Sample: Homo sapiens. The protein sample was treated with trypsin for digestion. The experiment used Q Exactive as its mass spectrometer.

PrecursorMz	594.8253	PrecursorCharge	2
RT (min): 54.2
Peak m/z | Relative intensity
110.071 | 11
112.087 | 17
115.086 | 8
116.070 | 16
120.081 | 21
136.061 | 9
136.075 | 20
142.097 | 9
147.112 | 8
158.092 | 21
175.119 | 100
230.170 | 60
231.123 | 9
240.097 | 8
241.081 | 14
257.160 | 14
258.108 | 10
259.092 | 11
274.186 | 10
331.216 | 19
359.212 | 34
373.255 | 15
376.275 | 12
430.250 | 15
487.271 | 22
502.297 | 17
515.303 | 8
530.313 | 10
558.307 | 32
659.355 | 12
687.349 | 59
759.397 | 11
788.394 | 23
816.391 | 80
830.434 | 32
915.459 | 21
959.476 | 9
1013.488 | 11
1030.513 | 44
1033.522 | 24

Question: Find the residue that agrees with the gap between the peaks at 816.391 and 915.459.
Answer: The gap equals 99.068 and corresponds to valine (V), which has a residue mass of 99.068.

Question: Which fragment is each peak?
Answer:
175.119,y1 +R
274.186,y2 +V
373.255,y3 +V
502.297,y4 +E
759.397,y7 +GAE
830.434,y8 +A
359.212,b1 +[TMT6plex]-E
430.250,b2 +A
487.271,b3 +G
558.307,b4 +A
687.349,b5 +E
816.391,b6 +E
915.459,b7 +V
158.092,y1-NH3
257.160,y2-NH3
331.216,a1
530.313,a4
659.355,a5
788.394,a6
240.097,internal GAE-H2O
241.081,internal EE-H2O
258.108,internal GAE
259.092,internal EE
112.087,R-NH3 immonium
230.170,cleaved tag

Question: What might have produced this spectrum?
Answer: {"[TMT6plex]-EAGAEEVVR": 0.99}

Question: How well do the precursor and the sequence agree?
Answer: Error in ppm: +1.0 (calculated m/z 594.8247).

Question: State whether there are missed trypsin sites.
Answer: Zero missed sites.

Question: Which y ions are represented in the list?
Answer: y1, y2, y3, y4, y7 and y8.